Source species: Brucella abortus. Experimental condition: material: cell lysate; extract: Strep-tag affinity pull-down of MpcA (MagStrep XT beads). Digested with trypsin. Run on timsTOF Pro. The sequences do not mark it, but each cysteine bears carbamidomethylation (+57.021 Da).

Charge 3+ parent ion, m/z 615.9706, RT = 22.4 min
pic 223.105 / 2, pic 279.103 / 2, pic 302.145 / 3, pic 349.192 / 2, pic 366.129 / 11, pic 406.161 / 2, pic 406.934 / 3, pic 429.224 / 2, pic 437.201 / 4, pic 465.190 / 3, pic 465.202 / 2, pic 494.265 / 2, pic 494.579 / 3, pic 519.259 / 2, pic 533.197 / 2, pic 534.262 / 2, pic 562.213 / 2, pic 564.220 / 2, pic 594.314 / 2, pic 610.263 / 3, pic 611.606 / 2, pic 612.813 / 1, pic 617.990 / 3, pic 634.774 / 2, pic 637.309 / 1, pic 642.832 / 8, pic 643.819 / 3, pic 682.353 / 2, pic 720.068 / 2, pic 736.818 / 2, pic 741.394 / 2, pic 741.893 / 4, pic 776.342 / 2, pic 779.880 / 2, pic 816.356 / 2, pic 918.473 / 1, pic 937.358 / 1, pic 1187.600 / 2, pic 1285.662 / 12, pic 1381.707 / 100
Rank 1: SYDVPPPGGESLKDTGAR, good
PTMs: none
Chemical formula: C79H124N22O29
Precursor mass error: -0.3 ppm
Bond coverage: 5 of 17
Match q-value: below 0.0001
From protein: 2,3-bisphosphoglycerate-dependent phosphoglycerate mutase (gpmA, Q576R3)
Species: Brucella abortus
Annotated peaks: 223.11 is a2, 366.13 is b3, 437.20 is a4, 465.20 is b4, 494.27 is y15+++, 519.26 is y5, 594.31 is y12++, 642.83 is y13++, 682.35 is y14-H2O++, 1187.60 is y12, 1381.71 is y14